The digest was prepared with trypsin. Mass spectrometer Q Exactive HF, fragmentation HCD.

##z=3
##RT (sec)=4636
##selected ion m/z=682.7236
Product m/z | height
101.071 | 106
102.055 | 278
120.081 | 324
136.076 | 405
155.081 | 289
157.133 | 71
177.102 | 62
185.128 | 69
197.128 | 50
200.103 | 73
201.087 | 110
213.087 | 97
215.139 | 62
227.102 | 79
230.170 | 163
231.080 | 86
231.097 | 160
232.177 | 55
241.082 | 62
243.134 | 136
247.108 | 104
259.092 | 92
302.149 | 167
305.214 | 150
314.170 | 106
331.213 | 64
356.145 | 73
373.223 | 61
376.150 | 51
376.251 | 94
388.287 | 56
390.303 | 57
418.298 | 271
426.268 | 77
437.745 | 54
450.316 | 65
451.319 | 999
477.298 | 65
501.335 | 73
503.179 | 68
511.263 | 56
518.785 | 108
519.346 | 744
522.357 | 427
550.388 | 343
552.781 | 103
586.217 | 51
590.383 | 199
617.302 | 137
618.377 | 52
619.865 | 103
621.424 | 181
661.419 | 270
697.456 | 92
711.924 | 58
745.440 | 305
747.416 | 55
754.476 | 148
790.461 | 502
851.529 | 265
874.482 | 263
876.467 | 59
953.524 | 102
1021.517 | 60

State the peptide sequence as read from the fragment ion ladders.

The precursor at m/z 682.7236, charge 3+, has a neutral mass of 2045.149 Da.

Here is the y series, read from the C-terminus and starting from water plus a proton (19.018):
y1 451.319: +432.301 = K(+304.21)
y2 522.357: +71.038 = A
y3 621.424: +99.067 = V
How far from the last y ion to MH+? 1424.73 = a stretch of undetermined residues

Reading from the N-terminal end, the b series starts at a proton (1.007):
b1 376.251: +375.244 = A with the terminal +304.21
b2 477.298: +101.047 = T
b3 590.383: +113.085 = L/I
b4 661.419: +71.036 = A
b5 790.461: +129.042 = E
b6 953.524: +163.063 = Y

From b 953.524, y 621.424 and the neutral mass: 472.22 = a stretch of undetermined residues

Sequence with mass gaps: [TMTpro]-ATLAEY[472.22]VAK[TMTpro]. L stands for leucine or isoleucine, which have the same mass.

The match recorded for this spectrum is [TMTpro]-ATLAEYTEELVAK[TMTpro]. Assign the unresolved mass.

TEEL weighs 472.217, for the gap of 472.22.
The peptide's calculated mass is 2045.154 Da.

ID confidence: confident, 99%
Fragment annotation: 451.32 [y1], 522.36 [y2], 621.42 [y3], 376.25 [b1], 477.30 [b2], 590.38 [b3], 661.42 [b4], 790.46 [b5], 953.52 [b6], 314.17 [internal LAE], 102.06 [immonium E], 136.08 [immonium Y], 305.21 [intact tag]